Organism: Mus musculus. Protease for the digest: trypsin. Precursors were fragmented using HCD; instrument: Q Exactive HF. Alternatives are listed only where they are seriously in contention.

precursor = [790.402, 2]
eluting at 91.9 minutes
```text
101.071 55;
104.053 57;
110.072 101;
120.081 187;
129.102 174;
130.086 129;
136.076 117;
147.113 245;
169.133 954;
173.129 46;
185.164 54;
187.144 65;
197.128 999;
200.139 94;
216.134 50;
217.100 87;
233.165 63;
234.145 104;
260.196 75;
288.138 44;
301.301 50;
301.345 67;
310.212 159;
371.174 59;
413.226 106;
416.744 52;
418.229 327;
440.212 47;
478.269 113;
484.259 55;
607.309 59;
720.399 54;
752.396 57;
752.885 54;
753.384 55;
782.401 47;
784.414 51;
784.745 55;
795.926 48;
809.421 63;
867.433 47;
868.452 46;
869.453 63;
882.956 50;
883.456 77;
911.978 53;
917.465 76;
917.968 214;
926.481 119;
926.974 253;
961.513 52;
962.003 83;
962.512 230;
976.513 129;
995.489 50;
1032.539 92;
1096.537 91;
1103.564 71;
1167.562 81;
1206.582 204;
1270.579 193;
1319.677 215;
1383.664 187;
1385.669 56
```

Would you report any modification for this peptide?
Yes, namely oxidation on M8.

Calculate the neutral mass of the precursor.
Multiplying (m/z − 1.00728) by 2 gives a neutral mass of 1578.789 Da.

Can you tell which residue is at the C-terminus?
Lysine [K].

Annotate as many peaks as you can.
101.071 -> imm(Q) | 104.053 -> imm(M) | 129.102 -> y_1-H2O | 130.086 -> y_1-NH3 | 147.113 -> y_1 | 169.133 -> a_2 | 197.128 -> b_2 | 217.100 -> int. IC | 260.196 -> y_2 | 288.138 -> int. ICA | 310.212 -> b_3 | 413.226 -> b_4 | 478.269 -> y_4 | 484.259 -> b_5 | 607.309 -> y_5 | 720.399 -> y_6 | 867.433 -> y_7 | 995.489 -> y_8 | 1032.539 -> y_9-CH4SO | 1096.537 -> y_9 | 1167.562 -> y_10 | 1206.582 -> y_11-CH4SO | 1270.579 -> y_11 | 1319.677 -> y_12-CH4SO | 1383.664 -> y_12

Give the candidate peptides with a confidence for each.
PVICATQM(+15.99)LESMIK
ID confidence: very strong

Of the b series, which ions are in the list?
b2, b3, b4 and b5.

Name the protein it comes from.
Pyruvate kinase PKM (Pkm, P52480), residues 323 to 336.